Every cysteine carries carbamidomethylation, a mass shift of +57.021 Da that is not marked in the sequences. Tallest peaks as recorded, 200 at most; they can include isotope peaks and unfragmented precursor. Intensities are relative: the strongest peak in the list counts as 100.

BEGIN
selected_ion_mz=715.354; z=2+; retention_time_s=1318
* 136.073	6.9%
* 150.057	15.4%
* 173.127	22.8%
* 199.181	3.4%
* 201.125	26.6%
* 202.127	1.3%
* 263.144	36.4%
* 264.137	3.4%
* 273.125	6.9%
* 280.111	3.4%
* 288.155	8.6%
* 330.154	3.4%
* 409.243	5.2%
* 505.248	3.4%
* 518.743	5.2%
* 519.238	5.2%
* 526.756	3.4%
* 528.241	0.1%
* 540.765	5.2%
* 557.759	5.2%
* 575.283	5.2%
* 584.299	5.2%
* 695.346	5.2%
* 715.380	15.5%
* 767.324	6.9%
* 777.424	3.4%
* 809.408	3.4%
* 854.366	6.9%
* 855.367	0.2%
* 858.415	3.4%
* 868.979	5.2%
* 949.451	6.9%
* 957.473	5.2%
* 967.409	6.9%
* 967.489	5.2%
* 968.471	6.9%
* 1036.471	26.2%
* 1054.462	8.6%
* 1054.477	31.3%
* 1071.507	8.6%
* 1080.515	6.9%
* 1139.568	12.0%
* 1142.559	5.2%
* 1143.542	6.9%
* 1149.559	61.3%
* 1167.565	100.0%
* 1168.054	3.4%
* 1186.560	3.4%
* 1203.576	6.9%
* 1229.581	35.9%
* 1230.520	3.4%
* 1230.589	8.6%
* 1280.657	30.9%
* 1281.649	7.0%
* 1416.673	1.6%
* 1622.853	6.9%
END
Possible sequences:
1. SISANVEHESIIM [firm, 99%]
Monoisotopic mass: 1428.6919 Da
Intensity explained: 72%
Precursor neutral mass: 1428.693 Da
Residues the ladder does not order: S1-I2, E7-S10
Peaks accounted for: 150.057 y1+, 263.144 y2+, 858.415 y7+, 957.473 y8+, 1071.507 y9+, 1142.559 y10+, 1229.581 y11+, 201.125 b2+, 288.155 b3+, 1054.477 b10+, 1167.565 b11+, 1280.657 b12+, 949.451 b9-H2O+, 1036.471 b10-H2O+, 518.743 b10-H2O++, 519.238 b10-NH3++, 1149.559 b11-H2O+, 575.283 b11-H2O++, 173.127 a2+, 1139.568 a11+, 202.127 b2+ 13C, 1230.589 y11+ 13C

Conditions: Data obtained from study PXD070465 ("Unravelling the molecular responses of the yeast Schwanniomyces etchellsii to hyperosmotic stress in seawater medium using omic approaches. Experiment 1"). Sample conditions: organism: Schwanniomyces etchellsii; strain: CECT 11406; material: yeast cells. Enzymatic digestion was performed using trypsin. Run on TripleTOF 6600+.